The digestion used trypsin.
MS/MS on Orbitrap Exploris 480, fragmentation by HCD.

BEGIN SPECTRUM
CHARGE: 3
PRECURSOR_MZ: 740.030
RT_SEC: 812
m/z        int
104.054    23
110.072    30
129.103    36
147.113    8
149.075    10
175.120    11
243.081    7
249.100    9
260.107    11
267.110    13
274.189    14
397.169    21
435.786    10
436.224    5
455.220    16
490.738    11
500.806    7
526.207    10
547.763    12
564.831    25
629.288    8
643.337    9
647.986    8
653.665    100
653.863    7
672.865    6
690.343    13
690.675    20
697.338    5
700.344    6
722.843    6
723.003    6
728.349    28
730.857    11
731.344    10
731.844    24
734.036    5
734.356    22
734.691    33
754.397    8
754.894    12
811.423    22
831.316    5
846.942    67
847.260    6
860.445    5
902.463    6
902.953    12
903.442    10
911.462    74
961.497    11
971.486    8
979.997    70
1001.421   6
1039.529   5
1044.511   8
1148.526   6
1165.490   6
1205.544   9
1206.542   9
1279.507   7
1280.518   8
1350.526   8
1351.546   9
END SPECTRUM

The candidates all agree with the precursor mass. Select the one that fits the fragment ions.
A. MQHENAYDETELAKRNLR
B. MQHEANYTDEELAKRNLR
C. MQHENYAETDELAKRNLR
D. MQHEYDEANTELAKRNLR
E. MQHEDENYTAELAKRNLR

B
Matches among the b and y ions: 10 for A, 12 for B, 9 for C, 8 for D and 8 for E.

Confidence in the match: 99%
Assignments:
ion	m/z
Imm-M	104.054
Imm-H	110.072
y1+	175.120
b2-NH3+	243.081
int. HE-H2O	249.100
b2+	260.107
int. HE	267.110
b3+	397.169
y7++	435.786
b4+	526.207
y9++	564.831
y16+++	653.665
y11++	672.865
precursor-H2O+++	734.036
precursor-NH3+++	734.356
precursor-NH3+++ 13C	734.691
y12++	754.397
y12++ 13C	754.894
y13++	811.423
y14++	846.942
y15-H2O++	902.463
y15-NH3++	902.953
y15++	911.462
y16-NH3++	971.486
y16++	979.997